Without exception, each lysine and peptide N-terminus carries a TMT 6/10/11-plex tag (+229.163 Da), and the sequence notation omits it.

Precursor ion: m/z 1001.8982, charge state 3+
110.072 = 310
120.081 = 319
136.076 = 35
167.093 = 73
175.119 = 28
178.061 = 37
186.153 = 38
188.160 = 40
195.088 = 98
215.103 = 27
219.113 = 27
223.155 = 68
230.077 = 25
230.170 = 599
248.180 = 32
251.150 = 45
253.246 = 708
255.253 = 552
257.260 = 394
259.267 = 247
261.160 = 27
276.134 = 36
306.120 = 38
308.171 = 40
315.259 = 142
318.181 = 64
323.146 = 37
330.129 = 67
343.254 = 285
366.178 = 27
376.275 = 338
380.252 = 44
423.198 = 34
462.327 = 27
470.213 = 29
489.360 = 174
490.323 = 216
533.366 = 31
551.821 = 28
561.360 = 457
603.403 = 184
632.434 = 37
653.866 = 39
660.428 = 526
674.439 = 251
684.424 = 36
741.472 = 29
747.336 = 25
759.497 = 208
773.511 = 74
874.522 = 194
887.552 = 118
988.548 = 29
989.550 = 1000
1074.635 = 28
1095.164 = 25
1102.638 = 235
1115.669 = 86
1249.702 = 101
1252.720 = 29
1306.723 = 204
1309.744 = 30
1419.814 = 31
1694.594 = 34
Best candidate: LFAVVDDIFGLFQGHIDNVANLK, confident
Mods: only the fixed ones
Theoretical neutral mass: 3002.6635 Da
Mass error: +3.1 ppm
Matched intensity: 74%
Backbone bonds with an ion: 20 of 22
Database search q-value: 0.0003
Species: Pisum sativum
Neutral mass: 3002.673 Da
Order taken from the database: F12-Q13, I16-D17
Peak labels: 376.275 y(1) +K, 489.360 y(2) +L, 603.403 y(3) +N, 674.439 y(4) +A, 773.511 y(5) +V, 887.552 y(6) +N, 1115.669 y(8) +ID, 1252.720 y(9) +H, 1309.744 y(10) +G, 343.254 b(1) +L, 490.323 b(2) +F, 561.360 b(3) +A, 660.428 b(4) +V, 759.497 b(5) +V, 874.522 b(6) +D, 989.550 b(7) +D, 1102.638 b(8) +I, 1249.702 b(9) +F, 1306.723 b(10) +G, 1419.814 b(11) +L, 315.259 a(1), 462.327 a(2), 533.366 a(3), 632.434 a(4), 1074.635 a(8), 167.093 internal GH-CO, 195.088 internal GH, 215.103 internal VD, 219.113 internal FA, 223.155 internal HI-CO, 230.077 internal DN, 251.150 internal HI, 261.160 internal IF, 276.134 internal FQ, 308.171 internal GHI, 318.181 internal FAV, 323.146 internal QGH, 330.129 internal VDD, 366.178 internal HID, 423.198 internal GHID, 470.213 internal FQGH, 110.072 Imm-H, 120.081 Imm-F, 230.170 whole tag

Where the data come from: The sample was taken from Lathyrus oleraceus subsp. oleraceus. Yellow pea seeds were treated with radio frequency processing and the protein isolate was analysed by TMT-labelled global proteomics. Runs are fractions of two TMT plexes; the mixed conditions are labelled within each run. Conditions of this sample: material: seed protein isolate. Digestion protease: trypsin. What were the spectra measured on? Q Exactive.